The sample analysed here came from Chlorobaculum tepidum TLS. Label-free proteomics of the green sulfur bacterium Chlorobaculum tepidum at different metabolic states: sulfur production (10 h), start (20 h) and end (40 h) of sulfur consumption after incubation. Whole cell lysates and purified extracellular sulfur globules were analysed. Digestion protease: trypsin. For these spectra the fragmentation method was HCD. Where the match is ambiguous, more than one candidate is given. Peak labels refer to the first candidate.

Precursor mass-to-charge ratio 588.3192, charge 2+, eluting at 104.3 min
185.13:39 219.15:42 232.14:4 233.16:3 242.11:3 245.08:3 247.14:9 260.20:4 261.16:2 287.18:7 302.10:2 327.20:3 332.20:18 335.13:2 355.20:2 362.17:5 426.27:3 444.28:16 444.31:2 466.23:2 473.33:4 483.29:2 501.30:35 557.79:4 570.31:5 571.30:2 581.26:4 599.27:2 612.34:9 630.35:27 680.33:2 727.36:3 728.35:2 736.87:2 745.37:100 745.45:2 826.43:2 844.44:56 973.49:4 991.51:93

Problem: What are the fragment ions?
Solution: 260.20 is y2 +LK, 444.28 is y4 +PS, 501.30 is y5 +G, 630.35 is y6 +E, 745.37 is y7 +D, 844.44 is y8 +V, 991.51 is y9 +F, 185.13 is b2 +AI, 332.20 is b3 +F, 426.27 is y4-H2O, 483.29 is y5-H2O, 612.34 is y6-H2O, 727.36 is y7-H2O, 728.35 is y7-NH3, 826.43 is y8-H2O, 973.49 is y9-H2O, 219.15 is internal-FV-CO, 233.16 is internal-IF-CO, 242.11 is internal-GPS, 245.08 is internal-DE, 247.14 is internal-FV, 261.16 is internal-IF, 302.10 is internal-DEG, 355.20 is internal-GPSL, 362.17 is internal-FVD

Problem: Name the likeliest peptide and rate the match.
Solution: AIFVDEGPSLK
Posterior probability: 0.99

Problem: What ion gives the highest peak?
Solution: The annotation at m/z 745.37 is y7, which stands for the last 7 residues (DEGPSLK), charge 1+.

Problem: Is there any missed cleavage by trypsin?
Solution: No site was missed.

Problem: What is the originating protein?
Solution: Large ribosomal subunit protein uL22 (rplV, Q8KAH7), residues 76 to 86.